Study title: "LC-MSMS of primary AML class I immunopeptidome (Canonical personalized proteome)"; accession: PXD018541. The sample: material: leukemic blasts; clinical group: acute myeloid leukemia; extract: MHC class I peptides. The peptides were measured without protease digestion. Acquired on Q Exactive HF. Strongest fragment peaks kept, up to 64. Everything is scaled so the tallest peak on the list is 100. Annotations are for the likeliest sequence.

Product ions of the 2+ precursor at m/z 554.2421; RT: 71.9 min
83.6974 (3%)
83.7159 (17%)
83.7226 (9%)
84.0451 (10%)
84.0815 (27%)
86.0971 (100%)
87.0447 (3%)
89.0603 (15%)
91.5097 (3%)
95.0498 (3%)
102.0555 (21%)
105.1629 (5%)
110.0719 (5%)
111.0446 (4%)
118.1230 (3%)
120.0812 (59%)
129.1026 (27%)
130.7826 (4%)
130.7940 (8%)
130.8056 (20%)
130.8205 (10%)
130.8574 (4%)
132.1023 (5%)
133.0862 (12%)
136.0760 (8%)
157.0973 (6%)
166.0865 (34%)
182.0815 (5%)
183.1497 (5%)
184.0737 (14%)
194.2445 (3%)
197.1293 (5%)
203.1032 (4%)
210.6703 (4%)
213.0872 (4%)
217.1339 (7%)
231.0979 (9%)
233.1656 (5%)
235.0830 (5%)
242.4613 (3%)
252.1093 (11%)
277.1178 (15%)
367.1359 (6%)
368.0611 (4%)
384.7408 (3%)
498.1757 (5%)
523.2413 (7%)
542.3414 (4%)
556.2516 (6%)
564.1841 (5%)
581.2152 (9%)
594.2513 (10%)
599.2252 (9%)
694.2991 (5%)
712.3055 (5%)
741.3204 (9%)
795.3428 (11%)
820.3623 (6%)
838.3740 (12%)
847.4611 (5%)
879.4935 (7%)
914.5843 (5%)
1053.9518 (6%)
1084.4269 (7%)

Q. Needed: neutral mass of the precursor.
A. First m/z − 1.00728, then × 2: 1106.470 Da.

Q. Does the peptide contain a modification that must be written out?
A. None to report.

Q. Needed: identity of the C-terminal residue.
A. Phenylalanine, i.e. F.

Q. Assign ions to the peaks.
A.
  166.09 y1+ +F
  252.11 b2+ +NH
  367.14 b3+ +D
  498.18 b4+ +M
  599.23 b5+ +T
  712.31 b6+ +L
  277.12 y2-H2O+
  235.08 b2-NH3+
  581.22 b5-H2O+
  694.30 b6-H2O+
  795.34 b7-H2O+
  203.10 int(TE-CO)
  213.09 int(TE-H2O)
  231.10 int(TE)
  84.05 imm E-H2O
  86.10 imm L/I
  102.06 imm E
  110.07 imm H
  120.08 imm F

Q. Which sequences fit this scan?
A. NHDMTLTEF
How sure: very strong

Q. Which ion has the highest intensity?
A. For m/z 86.0971, the assignment is imm L/I: the immonium ion of leucine or isoleucine.

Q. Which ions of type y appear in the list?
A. y1.